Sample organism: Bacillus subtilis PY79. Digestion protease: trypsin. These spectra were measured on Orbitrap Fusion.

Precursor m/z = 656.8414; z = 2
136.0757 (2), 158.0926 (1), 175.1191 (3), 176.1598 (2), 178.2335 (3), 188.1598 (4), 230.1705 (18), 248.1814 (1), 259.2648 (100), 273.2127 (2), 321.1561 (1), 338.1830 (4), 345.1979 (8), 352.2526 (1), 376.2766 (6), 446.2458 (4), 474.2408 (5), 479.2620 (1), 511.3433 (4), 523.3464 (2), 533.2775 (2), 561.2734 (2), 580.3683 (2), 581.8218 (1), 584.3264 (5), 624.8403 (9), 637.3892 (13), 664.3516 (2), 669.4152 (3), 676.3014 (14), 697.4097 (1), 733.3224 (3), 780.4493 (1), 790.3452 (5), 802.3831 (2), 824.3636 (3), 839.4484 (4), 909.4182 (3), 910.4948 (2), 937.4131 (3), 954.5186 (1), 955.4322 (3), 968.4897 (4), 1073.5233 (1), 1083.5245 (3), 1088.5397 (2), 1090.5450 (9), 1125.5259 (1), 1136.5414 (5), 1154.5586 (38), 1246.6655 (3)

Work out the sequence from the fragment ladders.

The precursor has m/z 656.8414 and charge 2+, which gives a neutral mass of 1311.668 Da.

y series read C-terminus first; origin at water plus a proton (19.018):
y1 376.2766: +357.2588 = K(+229.16)
y2 523.3464: +147.0698 = F
y3 580.3683: +57.0219 = G
y4 637.3892: +57.0209 = G
y6 839.4484: +202.0592 = tentatively A + M, or D + S, order unknown
y7 968.4897: +129.0413 = E
Step from the last y ion to MH+: 344.19 = D with the terminal +229.16

From a start of one proton (1.007), the b ions read from the N-terminal end:
b1 345.1979: +344.1906 = D with the terminal +229.16
b2 474.2408: +129.0429 = E
b3 561.2734: +87.0326 = S
b4 676.3014: +115.0280 = D
b5 733.3224: +57.0210 = G
b6 790.3452: +57.0228 = G
b7 937.4131: +147.0679 = F
Subtract the last b ion from the whole peptide (MH+, less water): 357.25 = K(+229.16)

The spectrum is assigned to [TMT6plex]-DESDGGFK[TMT6plex], calculated mass 1311.671 Da.

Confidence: almost certain, 99%
Annotation:
376.2766 y1
523.3464 y2
580.3683 y3
637.3892 y4
839.4484 y6
968.4897 y7
345.1979 b1
474.2408 b2
561.2734 b3
676.3014 b4
733.3224 b5
790.3452 b6
937.4131 b7
446.2458 a2
533.2775 a3
909.4182 a7
230.1705 whole tag